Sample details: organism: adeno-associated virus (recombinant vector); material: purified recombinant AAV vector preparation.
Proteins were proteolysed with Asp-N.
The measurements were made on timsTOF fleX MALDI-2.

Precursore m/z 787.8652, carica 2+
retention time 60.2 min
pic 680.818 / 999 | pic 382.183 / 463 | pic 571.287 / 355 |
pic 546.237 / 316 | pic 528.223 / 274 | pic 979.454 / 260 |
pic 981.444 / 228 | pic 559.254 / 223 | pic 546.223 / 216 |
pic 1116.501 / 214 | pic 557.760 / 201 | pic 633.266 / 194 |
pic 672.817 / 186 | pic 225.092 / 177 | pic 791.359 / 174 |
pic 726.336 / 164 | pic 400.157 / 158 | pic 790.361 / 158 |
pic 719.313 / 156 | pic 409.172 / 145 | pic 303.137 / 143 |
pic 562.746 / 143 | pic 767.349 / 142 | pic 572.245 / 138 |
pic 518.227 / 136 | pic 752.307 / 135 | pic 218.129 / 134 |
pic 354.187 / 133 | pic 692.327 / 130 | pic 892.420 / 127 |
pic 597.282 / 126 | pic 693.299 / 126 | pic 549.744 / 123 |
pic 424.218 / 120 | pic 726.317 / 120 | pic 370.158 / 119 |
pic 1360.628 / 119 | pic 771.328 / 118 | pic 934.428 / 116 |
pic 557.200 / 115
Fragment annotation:
y12^2+ 680.818
y5 571.287
y9 979.454
y10 1116.501
PFHSSY internal 719.313
SSYA internal 409.172
y8 892.420
y10-18^2+ 549.744
y12 1360.628
Suggested sequence: DVPFHSSYAHSQSL
Probability correct: 90%
PTMs: none; Theoretical neutral mass: 1573.7161 Da; Precursor error: -0.2 ppm; Backbone bonds with an ion: 5 of 13; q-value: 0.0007; Residues the ladder does not order: D1-V2, P3-F4, S7-A9, H10-L14